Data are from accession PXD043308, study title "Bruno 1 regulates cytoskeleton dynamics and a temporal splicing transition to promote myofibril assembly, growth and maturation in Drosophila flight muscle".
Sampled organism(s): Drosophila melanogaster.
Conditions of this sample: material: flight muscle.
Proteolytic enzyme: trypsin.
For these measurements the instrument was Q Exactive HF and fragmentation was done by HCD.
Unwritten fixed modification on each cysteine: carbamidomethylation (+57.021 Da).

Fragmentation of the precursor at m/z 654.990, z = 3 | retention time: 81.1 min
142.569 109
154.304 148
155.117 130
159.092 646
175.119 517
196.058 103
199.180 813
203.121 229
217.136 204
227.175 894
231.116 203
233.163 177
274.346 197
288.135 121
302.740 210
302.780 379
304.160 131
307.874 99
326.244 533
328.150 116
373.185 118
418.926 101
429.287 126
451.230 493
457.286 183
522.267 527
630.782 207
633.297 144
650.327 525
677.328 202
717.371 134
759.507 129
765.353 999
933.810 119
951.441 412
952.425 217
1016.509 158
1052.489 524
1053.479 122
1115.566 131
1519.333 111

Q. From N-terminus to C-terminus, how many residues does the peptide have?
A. 16 residues in total.

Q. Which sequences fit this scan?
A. LLVMIDPETWDQAFER [0.99]

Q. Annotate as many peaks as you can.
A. 159.092 W immonium | 175.119 y(1) | 199.180 a(2) | 203.121 int. VM-28 | 227.175 b(2) | 231.116 int. VM | 288.135 int. TW | 304.160 y(2) | 326.244 b(3) | 328.150 int. PET | 429.287 a(4) | 451.230 y(3) | 457.286 b(4) | 522.267 y(4) | 630.782 y(10)-18(2+) | 633.297 y(5)-17 | 650.327 y(5) | 765.353 y(6) | 951.441 y(7) | 1052.489 y(8)

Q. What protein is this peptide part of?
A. Ryanodine receptor (RyR, Q24498), residues 1963 to 1978.